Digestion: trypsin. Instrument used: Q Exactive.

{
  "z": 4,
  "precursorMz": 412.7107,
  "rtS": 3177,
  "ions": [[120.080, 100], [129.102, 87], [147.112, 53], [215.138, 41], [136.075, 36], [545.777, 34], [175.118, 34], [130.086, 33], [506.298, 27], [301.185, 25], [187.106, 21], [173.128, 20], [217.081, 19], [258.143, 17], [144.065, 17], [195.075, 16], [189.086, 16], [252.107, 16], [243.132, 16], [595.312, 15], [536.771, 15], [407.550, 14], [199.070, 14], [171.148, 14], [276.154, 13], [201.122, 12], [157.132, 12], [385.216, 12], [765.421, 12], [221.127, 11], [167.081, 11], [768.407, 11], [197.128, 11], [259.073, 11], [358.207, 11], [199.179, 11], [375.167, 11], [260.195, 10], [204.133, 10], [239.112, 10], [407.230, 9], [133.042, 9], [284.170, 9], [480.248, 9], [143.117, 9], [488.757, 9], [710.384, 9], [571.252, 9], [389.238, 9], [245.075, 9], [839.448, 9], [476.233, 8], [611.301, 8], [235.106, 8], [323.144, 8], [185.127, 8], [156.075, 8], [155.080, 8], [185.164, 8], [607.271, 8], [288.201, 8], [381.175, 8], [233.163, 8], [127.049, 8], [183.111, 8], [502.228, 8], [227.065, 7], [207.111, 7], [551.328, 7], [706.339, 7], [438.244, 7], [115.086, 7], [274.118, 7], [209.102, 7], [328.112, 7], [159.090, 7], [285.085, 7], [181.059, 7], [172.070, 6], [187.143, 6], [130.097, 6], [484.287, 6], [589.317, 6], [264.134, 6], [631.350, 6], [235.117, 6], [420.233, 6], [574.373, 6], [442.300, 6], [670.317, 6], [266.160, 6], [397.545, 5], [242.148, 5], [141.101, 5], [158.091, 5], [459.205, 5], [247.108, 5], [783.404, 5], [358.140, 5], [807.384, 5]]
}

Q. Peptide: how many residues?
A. It contains 15 residues.

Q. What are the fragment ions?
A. 147.112 -> y1, 284.170 -> y2, 385.216 -> y3, 484.287 -> y4, 631.350 -> y5, 768.407 -> y6, 839.448 -> y7, 488.757 -> y8++, 545.777 -> y10++, 595.312 -> y11++, 243.132 -> b2, 459.205 -> b4, 129.102 -> y1-H2O, 130.086 -> y1-NH3, 266.160 -> y2-H2O, 480.248 -> y8-NH3++, 536.771 -> y10-H2O++, 215.138 -> a2, 252.107 -> int(GGH), 258.143 -> int(TVG), 323.144 -> int(GGHA), 120.080 -> imm(F)

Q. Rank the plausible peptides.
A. LEDTVGGHAHFVTHK
Chance of being right: 99%
Probably co-isolated: QM[Oxidation]VVDVLHPGK (3+), giving 204.133 -> y2, 301.185 -> y3, 375.167 -> b3, 438.244 -> y4, 551.328 -> y5, 765.421 -> y7